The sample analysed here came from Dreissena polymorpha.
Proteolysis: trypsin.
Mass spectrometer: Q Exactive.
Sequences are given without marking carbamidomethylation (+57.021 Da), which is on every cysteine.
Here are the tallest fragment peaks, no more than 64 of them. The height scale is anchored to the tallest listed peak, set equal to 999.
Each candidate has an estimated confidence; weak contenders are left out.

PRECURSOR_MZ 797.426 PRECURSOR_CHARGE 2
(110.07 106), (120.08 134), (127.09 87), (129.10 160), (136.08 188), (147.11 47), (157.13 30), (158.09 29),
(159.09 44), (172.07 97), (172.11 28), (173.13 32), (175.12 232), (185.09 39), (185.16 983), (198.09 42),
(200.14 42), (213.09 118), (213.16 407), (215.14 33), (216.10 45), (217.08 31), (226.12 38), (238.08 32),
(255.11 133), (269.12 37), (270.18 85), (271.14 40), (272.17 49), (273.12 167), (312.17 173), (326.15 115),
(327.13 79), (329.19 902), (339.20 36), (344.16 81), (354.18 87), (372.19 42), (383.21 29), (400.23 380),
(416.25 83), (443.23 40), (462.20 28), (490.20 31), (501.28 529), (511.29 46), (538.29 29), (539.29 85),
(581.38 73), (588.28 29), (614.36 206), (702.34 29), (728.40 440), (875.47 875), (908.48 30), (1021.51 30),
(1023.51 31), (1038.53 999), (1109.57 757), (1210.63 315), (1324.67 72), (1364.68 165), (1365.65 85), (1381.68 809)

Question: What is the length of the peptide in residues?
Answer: Residues: 15.

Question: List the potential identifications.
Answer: {"IVGNTAYFNITAPGR": "99%"}

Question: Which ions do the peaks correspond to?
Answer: 1038.53: y(9)+, 185.16: a(2)+, 329.19: y(3)+, 875.47: y(8)+, 1381.68: y(13)+, 1109.57: y(10)+, 501.28: y(5)+, 728.40: y(7)+, 213.16: b(2)+, 400.23: y(4)+, 1210.63: y(11)+, 175.12: y(1)+, 614.36: y(6)+, 136.08: imm(Y), 312.17: y(3)-NH3+, 273.12: GNT internal, 120.08: imm(F), 255.11: GNT-H2O internal, 172.07: GN internal, 270.18: b(3)+, 539.29: b(6)-NH3+, 344.16: GNTA internal, 1324.67: y(12)+, 216.10: NT internal, 198.09: NT-H2O internal, 372.19: VGNT internal, 271.14: VGN internal, 226.12: APG internal, 215.14: IT internal, 1021.51: y(9)-NH3+, 383.21: y(4)-NH3+, 702.34: b(7)-NH3+, 158.09: y(1)-NH3+, 538.29: b(6)-H2O+